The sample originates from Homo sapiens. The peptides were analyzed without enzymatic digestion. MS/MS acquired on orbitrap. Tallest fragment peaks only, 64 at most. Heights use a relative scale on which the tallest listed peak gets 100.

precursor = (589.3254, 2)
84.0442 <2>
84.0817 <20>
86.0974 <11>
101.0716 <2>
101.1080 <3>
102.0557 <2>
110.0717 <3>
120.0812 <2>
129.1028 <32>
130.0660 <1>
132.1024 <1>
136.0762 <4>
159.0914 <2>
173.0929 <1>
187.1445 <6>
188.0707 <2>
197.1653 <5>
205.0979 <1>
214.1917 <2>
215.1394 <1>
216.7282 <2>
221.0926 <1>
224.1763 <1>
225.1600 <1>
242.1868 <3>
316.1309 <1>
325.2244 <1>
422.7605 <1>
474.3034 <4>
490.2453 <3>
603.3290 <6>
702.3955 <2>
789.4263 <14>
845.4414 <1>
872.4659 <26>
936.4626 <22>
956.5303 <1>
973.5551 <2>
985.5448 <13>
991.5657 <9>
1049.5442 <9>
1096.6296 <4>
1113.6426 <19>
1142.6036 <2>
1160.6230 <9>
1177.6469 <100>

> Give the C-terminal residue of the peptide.
W, that is, tryptophan.

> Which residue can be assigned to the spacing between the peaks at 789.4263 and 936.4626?
The two peaks differ by 147.0363; this matches methionine (M) with oxidation, residue mass 147.0354.

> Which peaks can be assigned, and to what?
y1+ 205.10, y3+ 490.25, y4+ 603.33, y5+ 702.40, y6+ 789.43, y7+ 936.46, y8+ 1049.54, b2+ 242.19, b7++ 422.76, b8+ 973.56, y2-H2O+ 316.13, y7-CH4SO+ 872.47, y8-CH4SO+ 985.54, b2-H2O+ 224.18, b2-NH3+ 225.16, b3-CH4SO+ 325.22, b8-NH3+ 956.53, a1+ 101.11, a2+ 214.19, precursor+ 1177.65, immonium E-H2O 84.04, immonium K-NH3 84.08, immonium L/I 86.10, immonium E 102.06, immonium W 159.09

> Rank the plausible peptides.
1. KIM[Oxidation]SVIREW - 99%

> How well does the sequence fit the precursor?
+3.2 ppm, based on a calculated m/z of 589.3235.

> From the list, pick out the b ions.
b2, b7 and b8.

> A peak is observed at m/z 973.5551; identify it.
The peak at m/z 973.5551 is the ion b8+, which here means the first 8 residues (KIMSVIRE), charge 1+.